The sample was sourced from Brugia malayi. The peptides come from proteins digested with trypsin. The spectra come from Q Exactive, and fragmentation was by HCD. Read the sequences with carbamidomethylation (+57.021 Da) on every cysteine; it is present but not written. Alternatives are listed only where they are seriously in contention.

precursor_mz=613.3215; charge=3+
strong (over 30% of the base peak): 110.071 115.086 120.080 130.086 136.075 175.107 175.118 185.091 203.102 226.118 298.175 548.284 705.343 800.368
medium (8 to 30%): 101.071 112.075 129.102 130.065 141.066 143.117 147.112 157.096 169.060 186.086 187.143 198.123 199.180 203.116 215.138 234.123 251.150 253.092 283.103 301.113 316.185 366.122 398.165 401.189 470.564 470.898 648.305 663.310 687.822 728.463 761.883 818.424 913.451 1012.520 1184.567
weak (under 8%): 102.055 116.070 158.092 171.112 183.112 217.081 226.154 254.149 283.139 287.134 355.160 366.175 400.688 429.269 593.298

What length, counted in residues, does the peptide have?
It has 16 residues.

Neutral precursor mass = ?
The m/z less the proton mass (1.00728), all multiplied by 3, is 1836.943 Da.

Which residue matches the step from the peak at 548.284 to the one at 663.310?
Observed 115.026, residue mass 115.027, matched to aspartate (D).

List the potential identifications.
TTILPQGDVLHDMLER [99%]

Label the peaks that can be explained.
175.118 (y1); 548.284 (y4); 663.310 (y5); 800.368 (y6); 400.688 (y6²⁺); 913.451 (y7); 1012.520 (y8); 1184.567 (y10); 705.343 (y12²⁺); 761.883 (y13²⁺); 818.424 (y14²⁺); 203.102 (b2); 316.185 (b3); 429.269 (b4); 158.092 (y1-NH3); 287.134 (y2-NH3); 648.305 (y11-NH3²⁺); 185.091 (b2-H2O); 298.175 (b3-H2O); 175.107 (a2); 186.086 (int QG); 187.143 (int TI-CO); 198.123 (int PQ-CO); 215.138 (int TI); 226.118 (int PQ); 251.150 (int LH); 253.092 (int HD); 283.139 (int PQG); 301.113 (int QGD); 366.175 (int LHD); 398.165 (int PQGD); 101.071 (immonium Q); 102.055 (immonium E); 110.071 (immonium H)